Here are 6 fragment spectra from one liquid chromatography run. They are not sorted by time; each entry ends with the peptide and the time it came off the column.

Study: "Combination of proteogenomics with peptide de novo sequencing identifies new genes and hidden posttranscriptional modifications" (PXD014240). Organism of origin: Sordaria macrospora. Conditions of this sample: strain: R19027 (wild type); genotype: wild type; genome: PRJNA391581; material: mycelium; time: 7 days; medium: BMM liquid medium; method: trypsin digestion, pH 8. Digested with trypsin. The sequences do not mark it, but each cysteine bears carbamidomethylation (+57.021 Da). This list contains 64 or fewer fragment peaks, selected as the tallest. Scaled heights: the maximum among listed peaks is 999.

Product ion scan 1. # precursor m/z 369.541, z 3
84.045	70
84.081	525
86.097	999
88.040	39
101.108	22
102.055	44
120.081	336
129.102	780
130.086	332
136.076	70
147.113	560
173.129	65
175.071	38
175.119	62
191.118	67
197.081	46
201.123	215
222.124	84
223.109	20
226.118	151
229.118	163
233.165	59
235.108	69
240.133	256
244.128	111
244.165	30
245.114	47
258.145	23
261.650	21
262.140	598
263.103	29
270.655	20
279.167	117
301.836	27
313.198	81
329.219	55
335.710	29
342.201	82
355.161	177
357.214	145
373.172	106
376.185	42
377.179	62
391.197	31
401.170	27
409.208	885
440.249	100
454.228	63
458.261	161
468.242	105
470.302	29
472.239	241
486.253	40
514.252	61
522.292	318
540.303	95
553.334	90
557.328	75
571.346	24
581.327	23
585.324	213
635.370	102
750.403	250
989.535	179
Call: VEKDILFDK
Confidence: secure
Identified fragments:
84.05  Imm-E-H2O
84.08  Imm-K-NH3
86.10  Imm-L/I
88.04  Imm-D
101.11  Imm-K
102.06  Imm-E
120.08  Imm-F
129.10  y(1)-H2O
130.09  y(1)-NH3
147.11  y(1)
201.12  a(2)
229.12  b(2)
235.11  internal FD-CO
240.13  internal EK-H2O
244.13  y(2)-H2O
245.11  y(2)-NH3
258.15  internal EK
261.65  y(4)²⁺
262.14  y(2)
263.10  internal FD
329.22  a(3)
342.20  internal DIL
355.16  internal EKD-H2O
357.21  b(3)
373.17  internal EKD
376.19  internal LFD
391.20  y(3)-H2O
409.21  y(3)
454.23  b(4)-H2O
472.24  b(4)
486.25  internal EKDI
522.29  y(4)
557.33  a(5)
585.32  b(5)
635.37  y(5)
750.40  y(6)
989.54  y(8)-H2O
Recorded at 27.0 min

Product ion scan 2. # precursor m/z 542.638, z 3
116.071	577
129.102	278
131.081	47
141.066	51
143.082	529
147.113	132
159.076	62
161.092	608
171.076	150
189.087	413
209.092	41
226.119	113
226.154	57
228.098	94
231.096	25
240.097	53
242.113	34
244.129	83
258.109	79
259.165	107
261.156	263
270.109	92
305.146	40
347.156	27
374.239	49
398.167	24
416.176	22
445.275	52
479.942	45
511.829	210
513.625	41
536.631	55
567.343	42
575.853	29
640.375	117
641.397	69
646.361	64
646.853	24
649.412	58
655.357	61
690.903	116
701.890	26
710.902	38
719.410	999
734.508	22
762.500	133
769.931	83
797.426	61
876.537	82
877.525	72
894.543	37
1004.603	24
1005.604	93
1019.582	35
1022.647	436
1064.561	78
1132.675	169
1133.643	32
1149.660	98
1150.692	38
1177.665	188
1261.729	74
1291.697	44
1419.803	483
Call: STGTEQPKRPVAINK
Confidence: secure
Identified fragments:
129.10  y(1)-H2O
131.08  y(2)²⁺
141.07  internal TG-H2O
147.11  y(1)
159.08  internal TG
161.09  a(2)
171.08  b(2)-H2O
189.09  b(2)
226.12  internal QP
226.15  internal PK
228.10  b(3)-H2O
231.10  internal TE
240.10  internal EQ-H2O
244.13  y(2)-NH3
258.11  internal EQ
261.16  y(2)
347.16  b(4)
374.24  y(3)
416.18  internal GTEQ
445.28  y(4)
479.94  y(13)³⁺
511.83  y(9)²⁺
513.63  y(14)³⁺
536.63  p-H2O³⁺
567.34  y(10)-NH3²⁺
575.85  y(10)²⁺
640.38  y(11)²⁺
641.40  y(6)
649.41  internal PKRPVA
690.90  y(12)²⁺
710.90  y(13)-NH3²⁺
719.41  y(13)²⁺
769.93  y(14)²⁺
1005.60  y(9)-NH3
1022.65  y(9)
1064.56  b(10)-H2O
1150.69  y(10)
1261.73  y(11)-H2O
1419.80  y(13)-H2O
Recorded at 5.9 min

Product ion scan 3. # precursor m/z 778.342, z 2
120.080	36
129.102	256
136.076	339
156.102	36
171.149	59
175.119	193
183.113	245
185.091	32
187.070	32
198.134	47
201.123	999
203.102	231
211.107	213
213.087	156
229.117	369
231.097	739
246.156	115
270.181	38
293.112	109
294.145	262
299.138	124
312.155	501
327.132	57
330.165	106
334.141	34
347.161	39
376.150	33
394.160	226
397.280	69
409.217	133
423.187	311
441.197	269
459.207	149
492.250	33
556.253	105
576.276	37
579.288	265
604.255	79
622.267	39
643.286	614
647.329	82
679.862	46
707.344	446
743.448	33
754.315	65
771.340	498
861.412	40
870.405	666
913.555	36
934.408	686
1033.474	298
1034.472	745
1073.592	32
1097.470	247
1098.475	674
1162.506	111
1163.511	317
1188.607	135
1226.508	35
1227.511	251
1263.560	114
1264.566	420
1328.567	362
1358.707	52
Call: EVTEYYQSM[Oxidation]YAR
Confidence: secure
Identified fragments:
136.08  Imm-Y
175.12  y(1)
201.12  a(2)
203.10  internal TE-CO
211.11  b(2)-H2O
213.09  internal TE-H2O
229.12  b(2)
231.10  internal TE
246.16  y(2)
293.11  internal EY
299.14  internal YY-CO
312.16  b(3)-H2O
327.13  internal YY
330.17  b(3)
376.15  internal TEY-H2O
394.16  internal TEY
409.22  y(3)
441.20  b(4)-H2O
459.21  b(4)
556.25  y(4)
579.29  y(5)-CH4SO
604.26  b(5)-H2O
622.27  b(5)
643.29  y(5)
707.34  y(6)-CH4SO
754.32  y(6)-NH3
771.34  y(6)
870.41  y(7)-CH4SO
934.41  y(7)
1033.47  y(8)-CH4SO
1097.47  y(8)
1162.51  y(9)-CH4SO
1226.51  y(9)
1263.56  y(10)-CH4SO
Recorded at 33.0 min

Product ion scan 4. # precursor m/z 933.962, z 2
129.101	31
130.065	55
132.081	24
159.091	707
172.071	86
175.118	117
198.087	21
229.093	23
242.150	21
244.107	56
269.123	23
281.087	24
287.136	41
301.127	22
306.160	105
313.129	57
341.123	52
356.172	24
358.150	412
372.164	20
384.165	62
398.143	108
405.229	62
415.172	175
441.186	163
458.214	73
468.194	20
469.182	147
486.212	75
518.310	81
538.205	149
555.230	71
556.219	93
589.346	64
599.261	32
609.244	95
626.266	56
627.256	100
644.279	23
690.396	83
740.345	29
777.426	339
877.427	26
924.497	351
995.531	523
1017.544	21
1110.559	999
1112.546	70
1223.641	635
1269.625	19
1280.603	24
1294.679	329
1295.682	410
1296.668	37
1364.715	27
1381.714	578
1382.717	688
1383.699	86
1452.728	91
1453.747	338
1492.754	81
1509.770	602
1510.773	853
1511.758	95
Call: NGWGASAIDAFSTALVMR
Confidence: secure
Identified fragments:
159.09  Imm-W
172.07  b(2)
175.12  y(1)
244.11  internal GW
287.14  internal GASA
301.13  internal GWG
306.16  y(2)
341.12  b(3)-NH3
358.15  b(3)
372.16  internal GWGA
398.14  b(4)-NH3
405.23  y(3)
415.17  b(4)
458.21  a(5)
468.19  b(5)-H2O
469.18  b(5)-NH3
486.21  b(5)
518.31  y(4)
555.23  b(6)-H2O
556.22  b(6)-NH3
589.35  y(5)
626.27  b(7)-H2O
627.26  b(7)-NH3
644.28  b(7)
690.40  y(6)
777.43  y(7)
924.50  y(8)
995.53  y(9)
1110.56  y(10)
1223.64  y(11)
1294.68  y(12)
1295.68  y(12) isotope
1381.71  y(13)
1382.72  y(13) isotope
1492.75  y(15)-NH3
1509.77  y(15)
1510.77  y(15) isotope
Recorded at 90.0 min

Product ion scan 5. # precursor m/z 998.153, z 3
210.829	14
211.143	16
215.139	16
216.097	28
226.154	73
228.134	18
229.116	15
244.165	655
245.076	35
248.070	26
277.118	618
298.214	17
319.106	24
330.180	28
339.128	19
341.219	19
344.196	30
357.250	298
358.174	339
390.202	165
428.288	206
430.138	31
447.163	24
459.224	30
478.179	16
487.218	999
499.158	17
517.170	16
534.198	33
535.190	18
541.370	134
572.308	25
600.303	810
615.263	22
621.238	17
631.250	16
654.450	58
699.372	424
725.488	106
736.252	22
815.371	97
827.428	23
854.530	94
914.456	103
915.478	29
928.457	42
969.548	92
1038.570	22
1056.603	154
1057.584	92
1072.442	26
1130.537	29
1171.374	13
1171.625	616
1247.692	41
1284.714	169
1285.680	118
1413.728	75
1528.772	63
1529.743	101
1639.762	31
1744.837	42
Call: QVFELVQSCASSQDELDSDEALLALPK
Confidence: secure
Identified fragments:
211.14  internal LP
216.10  internal QS
226.15  y(2)-H2O
228.13  b(2)
229.12  internal LD
244.17  y(2)
245.08  internal DE
248.07  internal SC
277.12  internal FE
298.21  internal ALL
319.11  internal SCA
341.22  internal LVQ
357.25  y(3)
358.17  b(3)-NH3
390.20  internal FEL
428.29  y(4)
447.16  internal QSCA
487.22  b(4)-NH3
541.37  y(5)
600.30  b(5)-NH3
654.45  y(6)
699.37  b(6)-NH3
725.49  y(7)
827.43  b(7)-NH3
854.53  y(8)
914.46  b(8)-NH3
969.55  y(9)
1038.57  y(10)-H2O
1056.60  y(10)
1130.54  y(21)-NH3²⁺
1171.63  y(11)
1284.71  y(12)
1413.73  y(13)
1528.77  y(14)
Recorded at 117.8 min

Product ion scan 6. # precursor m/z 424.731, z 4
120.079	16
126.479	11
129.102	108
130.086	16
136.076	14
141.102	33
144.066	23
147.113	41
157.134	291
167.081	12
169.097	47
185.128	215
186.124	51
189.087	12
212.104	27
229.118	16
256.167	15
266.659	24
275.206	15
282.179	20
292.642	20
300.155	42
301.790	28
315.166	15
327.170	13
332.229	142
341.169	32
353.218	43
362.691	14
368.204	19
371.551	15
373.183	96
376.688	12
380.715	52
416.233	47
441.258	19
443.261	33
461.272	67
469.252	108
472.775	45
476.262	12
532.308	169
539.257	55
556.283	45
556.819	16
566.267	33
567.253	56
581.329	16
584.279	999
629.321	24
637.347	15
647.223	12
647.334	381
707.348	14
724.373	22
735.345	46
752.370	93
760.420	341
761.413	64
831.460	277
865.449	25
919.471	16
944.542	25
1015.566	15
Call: DTRPNPALALDAEGKK
Confidence: secure
Identified fragments:
129.10  y(1)-H2O
130.09  y(1)-NH3
141.10  internal PA-CO
147.11  y(1)
157.13  internal AL-CO
169.10  internal PA
185.13  internal AL
186.12  internal GK
189.09  a(2)
212.10  internal PN
229.12  internal LD
256.17  internal ALA
266.66  y(5)²⁺
275.21  y(2)
282.18  internal PAL
292.64  b(5)²⁺
300.16  internal ALD
315.17  y(6)-H2O²⁺
332.23  y(3)
341.17  b(6)²⁺
353.22  internal PALA
368.20  internal RPN
371.55  y(11)³⁺
373.18  b(3)
376.69  b(7)²⁺
380.72  y(7)²⁺
416.23  y(8)²⁺
443.26  y(4)-H2O
461.27  y(4)
469.25  internal TRPN
472.78  y(9)²⁺
532.31  y(5)
556.28  a(5)
556.82  y(11)²⁺
566.27  b(5)-H2O
567.25  b(5)-NH3
581.33  internal PALALD
584.28  b(5)
629.32  y(6)-H2O
647.33  y(6)
724.37  a(7)
735.35  b(7)-NH3
752.37  b(7)
760.42  y(7)
831.46  y(8)
865.45  b(8)
919.47  b(9)-NH3
944.54  y(9)
1015.57  y(10)
Recorded at 26.8 min